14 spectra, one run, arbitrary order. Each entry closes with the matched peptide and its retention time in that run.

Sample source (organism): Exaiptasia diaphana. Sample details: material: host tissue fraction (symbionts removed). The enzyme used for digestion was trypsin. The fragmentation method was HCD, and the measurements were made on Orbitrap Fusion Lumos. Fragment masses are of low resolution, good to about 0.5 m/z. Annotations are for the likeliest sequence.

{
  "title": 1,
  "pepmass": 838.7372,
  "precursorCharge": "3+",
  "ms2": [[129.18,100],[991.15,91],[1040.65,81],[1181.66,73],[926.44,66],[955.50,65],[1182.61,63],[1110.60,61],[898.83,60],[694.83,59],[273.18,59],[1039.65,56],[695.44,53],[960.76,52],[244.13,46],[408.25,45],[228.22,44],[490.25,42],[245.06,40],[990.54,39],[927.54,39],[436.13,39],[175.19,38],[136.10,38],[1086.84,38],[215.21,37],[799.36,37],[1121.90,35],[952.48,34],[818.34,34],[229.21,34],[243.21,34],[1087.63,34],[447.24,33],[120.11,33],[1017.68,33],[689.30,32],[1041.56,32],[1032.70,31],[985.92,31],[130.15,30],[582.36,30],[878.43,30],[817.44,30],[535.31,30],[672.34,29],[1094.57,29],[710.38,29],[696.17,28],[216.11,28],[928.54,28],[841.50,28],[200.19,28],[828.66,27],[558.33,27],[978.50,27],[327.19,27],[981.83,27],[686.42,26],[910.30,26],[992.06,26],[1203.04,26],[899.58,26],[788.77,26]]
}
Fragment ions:
| m/z | ion |
|---|---|
| 1181.66 | y10 |
| 926.44 | y7 |
| 1182.61 | y10 isotope |
| 1110.60 | y9 |
| 898.83 | y15++ |
| 273.18 | b3 |
| 1039.65 | y8 |
| 990.54 | y17++ |
| 927.54 | y7 isotope |
| 175.19 | y1 |
| 136.10 | imm(Y) |
| 1121.90 | y19++ |
| 582.36 | y4 |
| 535.31 | b5 |
| 841.50 | y14++ |
ID: TGNYVALNEEEIAALSKEDYER
Est. probability: 0.99
Eluted at 57.5 min

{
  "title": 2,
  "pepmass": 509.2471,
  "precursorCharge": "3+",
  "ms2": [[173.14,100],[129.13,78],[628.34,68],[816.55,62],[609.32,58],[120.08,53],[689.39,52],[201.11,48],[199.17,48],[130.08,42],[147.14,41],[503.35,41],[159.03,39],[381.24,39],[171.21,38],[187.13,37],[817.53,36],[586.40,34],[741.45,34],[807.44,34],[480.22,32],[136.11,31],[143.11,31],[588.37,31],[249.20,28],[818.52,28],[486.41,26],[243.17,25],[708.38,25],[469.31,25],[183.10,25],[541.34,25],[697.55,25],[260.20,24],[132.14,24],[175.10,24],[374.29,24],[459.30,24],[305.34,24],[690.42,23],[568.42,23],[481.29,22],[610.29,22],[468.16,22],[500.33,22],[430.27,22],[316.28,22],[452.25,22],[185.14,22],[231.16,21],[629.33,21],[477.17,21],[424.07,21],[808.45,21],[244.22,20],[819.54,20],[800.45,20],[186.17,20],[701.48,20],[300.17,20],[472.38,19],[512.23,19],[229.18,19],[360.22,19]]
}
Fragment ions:
| m/z | ion |
|---|---|
| 129.13 | y1-H2O |
| 609.32 | b5 |
| 689.39 | y5 |
| 147.14 | y1 |
| 503.35 | y4 |
| 159.03 | imm(W) |
| 381.24 | b3 |
| 480.22 | b4 |
| 243.17 | y2-NH3 |
| 708.38 | b6 |
| 260.20 | y2 |
| 374.29 | y3 |
| 459.30 | y7++ |
| 305.34 | b5++ |
| 610.29 | b5 isotope |
| 452.25 | a4 |
| 800.45 | y6-H2O |
| 512.23 | b8++ |
ID: DQHVEVEWENIK
Est. probability: 0.99
Eluted at 39.8 min

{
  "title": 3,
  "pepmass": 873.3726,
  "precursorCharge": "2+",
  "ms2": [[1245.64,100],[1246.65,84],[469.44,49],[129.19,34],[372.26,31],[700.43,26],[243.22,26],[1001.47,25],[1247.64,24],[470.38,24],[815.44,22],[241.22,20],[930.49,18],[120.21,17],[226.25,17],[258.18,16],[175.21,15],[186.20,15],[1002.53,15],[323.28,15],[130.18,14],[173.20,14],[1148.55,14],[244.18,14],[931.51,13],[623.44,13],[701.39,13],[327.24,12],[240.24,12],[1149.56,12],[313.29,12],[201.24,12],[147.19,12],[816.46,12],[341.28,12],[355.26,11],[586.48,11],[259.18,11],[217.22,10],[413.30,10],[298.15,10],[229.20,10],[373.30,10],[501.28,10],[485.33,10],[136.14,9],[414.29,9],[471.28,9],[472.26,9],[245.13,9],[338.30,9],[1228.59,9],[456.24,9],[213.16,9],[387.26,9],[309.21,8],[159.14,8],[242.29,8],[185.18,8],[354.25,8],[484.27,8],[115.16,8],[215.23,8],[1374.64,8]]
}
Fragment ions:
| m/z | ion |
|---|---|
| 1245.64 | y10 |
| 1246.65 | y10 isotope |
| 372.26 | b4 |
| 700.43 | y5 |
| 243.22 | b3 |
| 1001.47 | y8 |
| 815.44 | y6 |
| 930.49 | y7 |
| 120.21 | imm(F) |
| 226.25 | b3-NH3 |
| 175.21 | y1 |
| 1002.53 | y8 isotope |
| 1148.55 | y9 |
| 623.44 | y10++ |
| 701.39 | y5 isotope |
| 1149.56 | y9 isotope |
| 355.26 | b4-NH3 |
| 586.48 | y4 |
| 373.30 | b4 isotope |
| 501.28 | b5 |
| 485.33 | y3 |
| 136.14 | imm(Y) |
| 338.30 | y2 |
| 1228.59 | y10-NH3 |
| 354.25 | b4-H2O |
| 484.27 | b5-NH3 |
| 115.16 | b2 |
| 215.23 | a3 |
| 1374.64 | y11 |
ID: GGQEEPFADDNTFYR
Est. probability: 0.99
Eluted at 45.9 min

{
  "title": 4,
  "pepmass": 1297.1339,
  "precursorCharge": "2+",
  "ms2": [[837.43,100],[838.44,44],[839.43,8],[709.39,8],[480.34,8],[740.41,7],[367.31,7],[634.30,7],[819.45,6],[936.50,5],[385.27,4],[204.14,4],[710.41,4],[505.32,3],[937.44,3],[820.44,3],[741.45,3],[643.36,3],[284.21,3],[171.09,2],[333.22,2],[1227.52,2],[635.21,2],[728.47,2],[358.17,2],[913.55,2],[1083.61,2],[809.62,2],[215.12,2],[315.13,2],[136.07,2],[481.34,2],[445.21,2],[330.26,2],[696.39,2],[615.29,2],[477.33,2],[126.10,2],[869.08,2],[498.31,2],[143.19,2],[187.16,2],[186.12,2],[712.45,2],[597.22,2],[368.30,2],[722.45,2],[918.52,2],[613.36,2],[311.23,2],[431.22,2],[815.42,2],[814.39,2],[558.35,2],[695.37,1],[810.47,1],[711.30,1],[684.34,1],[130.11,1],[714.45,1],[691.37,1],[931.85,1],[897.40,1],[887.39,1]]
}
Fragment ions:
| m/z | ion |
|---|---|
| 837.43 | y7 |
| 838.44 | y7 isotope |
| 740.41 | y6 |
| 367.31 | b4-H2O |
| 819.45 | y7-H2O |
| 936.50 | y8 |
| 385.27 | b4 |
| 204.14 | y2 |
| 937.44 | y8 isotope |
| 741.45 | y6 isotope |
| 643.36 | y5 |
| 284.21 | b3 |
| 171.09 | b2 |
| 333.22 | y3 |
| 1227.52 | b12 |
| 728.47 | b7 |
| 913.55 | a9 |
| 1083.61 | y9 |
| 368.30 | b4-H2O isotope |
ID: AVITIDDVNDNGPWFVPPYFEGK
Est. probability: 0.99
Eluted at 78.8 min

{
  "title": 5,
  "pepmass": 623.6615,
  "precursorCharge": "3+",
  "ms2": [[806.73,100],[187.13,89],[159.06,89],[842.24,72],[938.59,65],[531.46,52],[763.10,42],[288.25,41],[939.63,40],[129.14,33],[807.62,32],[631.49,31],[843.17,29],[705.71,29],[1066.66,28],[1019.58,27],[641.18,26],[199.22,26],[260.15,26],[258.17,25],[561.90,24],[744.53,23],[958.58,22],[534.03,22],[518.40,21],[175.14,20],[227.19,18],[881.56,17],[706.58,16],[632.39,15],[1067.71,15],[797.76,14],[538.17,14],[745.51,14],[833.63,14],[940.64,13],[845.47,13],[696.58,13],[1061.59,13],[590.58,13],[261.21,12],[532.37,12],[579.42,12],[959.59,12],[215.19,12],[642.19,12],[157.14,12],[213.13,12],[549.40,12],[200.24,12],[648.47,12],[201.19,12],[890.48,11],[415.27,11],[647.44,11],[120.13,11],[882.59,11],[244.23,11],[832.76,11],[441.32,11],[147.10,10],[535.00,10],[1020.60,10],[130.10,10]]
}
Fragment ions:
| m/z | ion |
|---|---|
| 806.73 | y14++ |
| 187.13 | b2 |
| 159.06 | a2 |
| 842.24 | y15++ |
| 938.59 | y8 |
| 763.10 | y13++ |
| 288.25 | y2 |
| 939.63 | y8 isotope |
| 631.49 | y5 |
| 705.71 | y12++ |
| 1066.66 | y9 |
| 641.18 | y11++ |
| 258.17 | b3 |
| 744.53 | y6 |
| 534.03 | y9++ |
| 518.40 | y4 |
| 175.14 | y1 |
| 881.56 | y7 |
| 632.39 | y5 isotope |
| 1067.71 | y9 isotope |
| 745.51 | y6 isotope |
| 590.58 | y10++ |
| 157.14 | y1-H2O |
| 882.59 | y7 isotope |
| 441.32 | y7++ |
ID: DAASDETLKGHLLTELR
Est. probability: 0.99
Eluted at 43.2 min

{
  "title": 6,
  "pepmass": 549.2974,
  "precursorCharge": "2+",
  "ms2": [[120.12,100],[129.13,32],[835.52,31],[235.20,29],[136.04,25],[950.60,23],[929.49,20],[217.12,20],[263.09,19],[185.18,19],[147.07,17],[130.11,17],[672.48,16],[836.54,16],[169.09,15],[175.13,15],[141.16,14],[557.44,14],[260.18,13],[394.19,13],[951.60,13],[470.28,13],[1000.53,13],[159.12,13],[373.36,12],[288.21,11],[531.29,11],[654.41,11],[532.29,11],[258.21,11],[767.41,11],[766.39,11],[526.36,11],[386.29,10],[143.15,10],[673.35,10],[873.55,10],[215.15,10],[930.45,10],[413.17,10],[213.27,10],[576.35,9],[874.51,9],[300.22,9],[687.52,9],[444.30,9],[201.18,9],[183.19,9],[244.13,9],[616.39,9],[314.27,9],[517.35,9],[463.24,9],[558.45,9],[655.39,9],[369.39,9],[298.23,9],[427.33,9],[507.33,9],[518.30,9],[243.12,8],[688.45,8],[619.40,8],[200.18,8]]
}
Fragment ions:
| m/z | ion |
|---|---|
| 129.13 | y1-H2O |
| 835.52 | y7 |
| 235.20 | a2 |
| 136.04 | imm(Y) |
| 950.60 | y8 |
| 263.09 | b2 |
| 147.07 | y1 |
| 672.48 | y6 |
| 836.54 | y7 isotope |
| 557.44 | y5 |
| 260.18 | y2 |
| 373.36 | y3 |
| 654.41 | b5 or y6-H2O |
| 444.30 | y4 |
| 427.33 | y4-NH3 |
ID: FDYDLALLK
Est. probability: 0.90
Runners-up: FDYDIALLK 0.05
Eluted at 60.3 min

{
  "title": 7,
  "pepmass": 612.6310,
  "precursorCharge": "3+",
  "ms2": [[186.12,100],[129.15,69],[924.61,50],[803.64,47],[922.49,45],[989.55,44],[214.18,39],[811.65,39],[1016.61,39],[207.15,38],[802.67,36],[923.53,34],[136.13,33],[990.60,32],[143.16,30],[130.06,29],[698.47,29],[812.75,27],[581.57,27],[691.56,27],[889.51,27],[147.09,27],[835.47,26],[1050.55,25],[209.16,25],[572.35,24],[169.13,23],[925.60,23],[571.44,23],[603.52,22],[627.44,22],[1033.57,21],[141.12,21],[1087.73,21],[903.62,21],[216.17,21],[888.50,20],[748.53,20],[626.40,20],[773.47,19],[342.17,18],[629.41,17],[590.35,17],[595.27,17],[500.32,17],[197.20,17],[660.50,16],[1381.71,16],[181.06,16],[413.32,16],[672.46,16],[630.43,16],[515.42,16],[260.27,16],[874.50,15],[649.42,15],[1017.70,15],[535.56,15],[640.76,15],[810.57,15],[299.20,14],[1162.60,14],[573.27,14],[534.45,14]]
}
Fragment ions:
| m/z | ion |
|---|---|
| 186.12 | a2 |
| 129.15 | y1-H2O |
| 922.49 | y8 |
| 214.18 | b2 |
| 811.65 | y14++ |
| 923.53 | y8 isotope |
| 691.56 | y12++ |
| 147.09 | y1 |
| 835.47 | y7 |
| 1050.55 | y9 |
| 342.17 | b3 |
| 629.41 | a6 |
| 590.35 | y10++ |
| 197.20 | b2-NH3 |
| 1381.71 | y12 |
| 649.42 | y5 |
| 640.76 | y11++ |
| 1162.60 | y10-NH3 |
| 534.45 | y4 |
ID: NVQITTEQSGEDC[+57.0215]KVK
Est. probability: 0.99
Eluted at 18.2 min

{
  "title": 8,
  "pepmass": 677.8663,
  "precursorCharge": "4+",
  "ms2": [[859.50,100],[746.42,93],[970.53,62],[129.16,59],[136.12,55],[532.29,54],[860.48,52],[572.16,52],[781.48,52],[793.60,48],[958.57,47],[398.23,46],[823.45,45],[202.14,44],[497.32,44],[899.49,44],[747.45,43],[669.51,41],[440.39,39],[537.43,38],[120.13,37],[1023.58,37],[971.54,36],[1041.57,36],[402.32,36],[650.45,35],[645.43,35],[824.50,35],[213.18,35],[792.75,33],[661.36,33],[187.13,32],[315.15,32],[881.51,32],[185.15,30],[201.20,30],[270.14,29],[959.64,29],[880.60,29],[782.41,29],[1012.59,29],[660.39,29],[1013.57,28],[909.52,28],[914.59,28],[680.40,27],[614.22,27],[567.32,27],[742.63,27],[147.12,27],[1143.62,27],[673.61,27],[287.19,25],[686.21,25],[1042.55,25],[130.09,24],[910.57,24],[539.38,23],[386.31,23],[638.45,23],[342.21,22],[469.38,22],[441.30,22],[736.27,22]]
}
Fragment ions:
| m/z | ion |
|---|---|
| 129.16 | y1-H2O |
| 136.12 | imm(Y) |
| 781.48 | b7 |
| 823.45 | y23+++ |
| 440.39 | b4 |
| 537.43 | b5 |
| 1023.58 | y10 |
| 402.32 | y4 |
| 650.45 | y12++ |
| 201.20 | y2-NH3 |
| 270.14 | y5++ |
| 880.60 | b8 |
| 782.41 | b7 isotope |
| 909.52 | y9 |
| 147.12 | y1 |
| 673.61 | precursor-H2O++++ |
| 287.19 | y3-H2O |
| 539.38 | y5 |
| 638.45 | y6 |
ID: KLVVPEDVAANC[+57.0215]LYLNGTLVHPSAK
Est. probability: 0.99
Eluted at 55.5 min

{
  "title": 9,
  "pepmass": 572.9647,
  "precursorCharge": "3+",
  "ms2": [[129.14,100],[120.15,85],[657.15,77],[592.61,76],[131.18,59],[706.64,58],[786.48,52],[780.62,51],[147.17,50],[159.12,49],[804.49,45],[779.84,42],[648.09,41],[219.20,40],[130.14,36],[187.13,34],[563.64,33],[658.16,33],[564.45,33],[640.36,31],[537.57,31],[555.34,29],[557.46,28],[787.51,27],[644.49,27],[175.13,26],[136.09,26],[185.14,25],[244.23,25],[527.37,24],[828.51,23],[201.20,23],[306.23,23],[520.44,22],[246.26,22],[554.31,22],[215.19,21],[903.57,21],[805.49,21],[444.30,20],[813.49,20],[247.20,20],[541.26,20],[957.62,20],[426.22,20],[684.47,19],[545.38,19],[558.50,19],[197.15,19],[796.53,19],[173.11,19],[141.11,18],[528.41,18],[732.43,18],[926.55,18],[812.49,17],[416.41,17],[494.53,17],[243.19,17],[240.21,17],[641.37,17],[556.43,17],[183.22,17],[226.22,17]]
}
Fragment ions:
| m/z | ion |
|---|---|
| 129.14 | y1-H2O |
| 120.15 | imm(F) |
| 657.15 | y12++ |
| 592.61 | y11++ |
| 131.18 | a2 |
| 706.64 | y13++ |
| 786.48 | y7 |
| 147.17 | y1 |
| 159.12 | b2 |
| 779.84 | y14++ |
| 563.64 | y10++ |
| 787.51 | y7 isotope |
| 306.23 | b3 |
| 520.44 | y14+++ |
| 246.26 | y2 |
| 141.11 | b2-H2O |
ID: SAFVEGPDKPTNEVVK
Est. probability: 0.99
Eluted at 27.3 min

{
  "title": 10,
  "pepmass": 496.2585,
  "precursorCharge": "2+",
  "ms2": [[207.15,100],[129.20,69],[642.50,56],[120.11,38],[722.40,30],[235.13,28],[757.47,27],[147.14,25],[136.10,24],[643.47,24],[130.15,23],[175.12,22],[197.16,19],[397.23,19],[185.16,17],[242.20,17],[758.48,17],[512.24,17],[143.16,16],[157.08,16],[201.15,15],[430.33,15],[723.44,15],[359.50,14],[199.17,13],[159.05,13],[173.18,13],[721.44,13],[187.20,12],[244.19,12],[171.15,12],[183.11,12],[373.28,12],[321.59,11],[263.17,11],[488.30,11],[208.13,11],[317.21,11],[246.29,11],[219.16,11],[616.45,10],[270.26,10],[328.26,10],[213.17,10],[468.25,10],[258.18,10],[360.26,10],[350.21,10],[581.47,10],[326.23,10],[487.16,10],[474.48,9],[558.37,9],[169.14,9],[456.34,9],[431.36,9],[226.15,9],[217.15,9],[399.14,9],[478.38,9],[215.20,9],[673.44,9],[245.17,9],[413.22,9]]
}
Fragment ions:
| m/z | ion |
|---|---|
| 207.15 | a2 |
| 129.20 | y1-H2O |
| 642.50 | y6 |
| 120.11 | imm(F) |
| 235.13 | b2 |
| 757.47 | y7 |
| 147.14 | y1 |
| 643.47 | y6 isotope |
| 758.48 | y7 isotope |
| 430.33 | y4 |
| 317.21 | y3 |
| 246.29 | y2 |
| 350.21 | b3 |
| 217.15 | b2-H2O |
ID: SFDPDLAVK
Est. probability: 0.99
Eluted at 35.2 min

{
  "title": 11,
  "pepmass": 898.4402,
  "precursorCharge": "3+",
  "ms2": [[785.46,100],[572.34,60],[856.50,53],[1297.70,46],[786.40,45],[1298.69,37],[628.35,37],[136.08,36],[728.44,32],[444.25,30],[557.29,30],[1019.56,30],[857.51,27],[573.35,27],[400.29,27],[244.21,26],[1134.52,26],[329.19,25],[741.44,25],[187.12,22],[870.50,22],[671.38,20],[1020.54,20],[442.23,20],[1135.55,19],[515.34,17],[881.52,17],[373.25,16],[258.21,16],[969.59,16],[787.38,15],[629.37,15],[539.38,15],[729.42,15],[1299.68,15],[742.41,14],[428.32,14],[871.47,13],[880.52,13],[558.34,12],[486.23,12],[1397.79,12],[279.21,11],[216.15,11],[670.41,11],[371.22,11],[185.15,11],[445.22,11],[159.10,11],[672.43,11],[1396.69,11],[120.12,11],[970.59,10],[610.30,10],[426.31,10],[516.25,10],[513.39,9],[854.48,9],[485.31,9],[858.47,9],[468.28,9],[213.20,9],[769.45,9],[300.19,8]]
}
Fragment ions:
| m/z | ion |
|---|---|
| 785.46 | y8 |
| 572.34 | y5 |
| 856.50 | y9 |
| 1297.70 | y12 or b13 |
| 786.40 | y8 isotope |
| 628.35 | b7 |
| 136.08 | imm(Y) |
| 728.44 | y7 |
| 444.25 | b5 |
| 557.29 | b6 |
| 1019.56 | y10 |
| 857.51 | y9 isotope |
| 573.35 | y5 isotope |
| 400.29 | y3 |
| 244.21 | y2 |
| 1134.52 | y11 |
| 741.44 | b8 |
| 187.12 | b2 |
| 870.50 | b9 |
| 671.38 | y6 |
| 1020.54 | y10 isotope |
| 1135.55 | y11 isotope |
| 515.34 | y4 |
| 373.25 | b4 |
| 258.21 | b3 |
| 969.59 | b10 |
| 629.37 | b7 isotope |
| 539.38 | b6-H2O |
| 729.42 | y7 isotope |
| 742.41 | b8 isotope |
| 871.47 | b9 isotope |
| 558.34 | b6 isotope |
| 445.22 | b5 isotope |
| 159.10 | a2 |
| 672.43 | y6 isotope |
| 1396.69 | y13 or b14 |
| 970.59 | b10 isotope |
| 610.30 | b7-H2O |
| 426.31 | b5-H2O |
ID: DAADALALEVSQLVYDYAGGVGDRPQ
Est. probability: 0.99
Eluted at 83.7 min

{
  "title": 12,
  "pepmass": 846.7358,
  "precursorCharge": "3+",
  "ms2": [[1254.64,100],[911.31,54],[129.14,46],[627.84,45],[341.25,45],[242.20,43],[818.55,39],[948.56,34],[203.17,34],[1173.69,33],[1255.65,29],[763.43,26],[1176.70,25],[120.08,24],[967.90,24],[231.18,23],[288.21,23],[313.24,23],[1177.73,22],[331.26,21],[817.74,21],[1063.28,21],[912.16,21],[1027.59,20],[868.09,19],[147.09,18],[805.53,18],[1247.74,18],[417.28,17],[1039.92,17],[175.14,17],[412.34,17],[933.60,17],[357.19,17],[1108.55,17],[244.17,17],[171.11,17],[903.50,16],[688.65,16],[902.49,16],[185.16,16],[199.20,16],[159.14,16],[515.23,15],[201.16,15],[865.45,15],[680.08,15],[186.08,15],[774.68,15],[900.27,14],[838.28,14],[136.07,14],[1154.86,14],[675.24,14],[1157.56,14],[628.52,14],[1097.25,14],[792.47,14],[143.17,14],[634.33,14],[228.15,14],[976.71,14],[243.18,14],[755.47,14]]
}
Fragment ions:
| m/z | ion |
|---|---|
| 911.31 | y17++ |
| 203.17 | a2 |
| 1173.69 | b23-H2O++ |
| 1176.70 | y10 |
| 120.08 | imm(F) |
| 967.90 | y18++ |
| 231.18 | b2 |
| 288.21 | y2 |
| 1177.73 | y10 isotope |
| 805.53 | y6 |
| 1247.74 | y11 |
| 417.28 | y3 |
| 1039.92 | y20++ |
| 175.14 | y1 |
| 933.60 | y7 |
| 688.65 | y12++ |
| 774.68 | y14++ |
| 1154.86 | y22++ |
| 1097.25 | y21++ |
ID: TEDDGSISVSGDQAGADKFQIELR
Est. probability: 0.99
Eluted at 52.5 min

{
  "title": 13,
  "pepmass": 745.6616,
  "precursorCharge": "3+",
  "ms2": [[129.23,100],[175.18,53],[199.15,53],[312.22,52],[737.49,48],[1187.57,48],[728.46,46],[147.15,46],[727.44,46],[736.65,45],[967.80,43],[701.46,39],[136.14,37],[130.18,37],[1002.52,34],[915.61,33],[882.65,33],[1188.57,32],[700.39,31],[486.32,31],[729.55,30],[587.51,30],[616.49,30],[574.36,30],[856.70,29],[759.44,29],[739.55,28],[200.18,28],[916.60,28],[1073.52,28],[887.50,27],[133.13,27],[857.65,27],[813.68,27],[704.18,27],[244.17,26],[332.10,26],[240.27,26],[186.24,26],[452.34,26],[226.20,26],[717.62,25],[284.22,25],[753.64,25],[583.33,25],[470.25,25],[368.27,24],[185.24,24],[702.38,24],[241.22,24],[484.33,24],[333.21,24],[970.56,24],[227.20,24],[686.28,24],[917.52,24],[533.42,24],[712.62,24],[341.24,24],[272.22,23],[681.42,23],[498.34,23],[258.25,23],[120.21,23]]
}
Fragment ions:
| m/z | ion |
|---|---|
| 175.18 | y1 |
| 312.22 | y2 |
| 1187.57 | y10 |
| 1002.52 | y8 |
| 1188.57 | y10 isotope |
| 759.44 | y6 |
| 1073.52 | y9 |
| 887.50 | y7 |
| 332.10 | b3 |
| 498.34 | y4 |
ID: GNC[+57.0215]ASLSAMGVNADQTC[+57.0215]SVHR
Est. probability: 0.99
Eluted at 33.3 min

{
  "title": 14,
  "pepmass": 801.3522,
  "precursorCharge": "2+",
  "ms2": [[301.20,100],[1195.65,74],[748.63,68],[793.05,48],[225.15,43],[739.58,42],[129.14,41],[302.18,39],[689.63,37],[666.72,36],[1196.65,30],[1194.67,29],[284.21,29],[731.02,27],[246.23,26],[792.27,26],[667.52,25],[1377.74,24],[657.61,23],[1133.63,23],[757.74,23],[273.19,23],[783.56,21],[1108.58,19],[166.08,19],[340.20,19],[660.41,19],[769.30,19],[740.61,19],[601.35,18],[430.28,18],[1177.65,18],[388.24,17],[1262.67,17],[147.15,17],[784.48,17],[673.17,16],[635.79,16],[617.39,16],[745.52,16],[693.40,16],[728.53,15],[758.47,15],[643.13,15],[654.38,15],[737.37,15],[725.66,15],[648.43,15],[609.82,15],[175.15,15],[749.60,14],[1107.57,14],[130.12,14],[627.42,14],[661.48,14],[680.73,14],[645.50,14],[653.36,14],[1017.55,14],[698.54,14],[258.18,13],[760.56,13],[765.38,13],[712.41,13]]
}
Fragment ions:
| m/z | ion |
|---|---|
| 225.15 | b2 |
| 689.63 | y11++ |
| 246.23 | y2 |
| 792.27 | precursor-H2O++ |
| 1377.74 | y11 |
| 1133.63 | y9 |
| 340.20 | b3 |
| 601.35 | a5 |
| 430.28 | y7++ |
| 1262.67 | y10 |
| 617.39 | y5 |
| 745.52 | y6 |
| 728.53 | y6-NH3 |
| 175.15 | y1 |
ID: SHDEC[+57.0215]NNKEIEAR
Est. probability: 0.99
Eluted at 10.8 min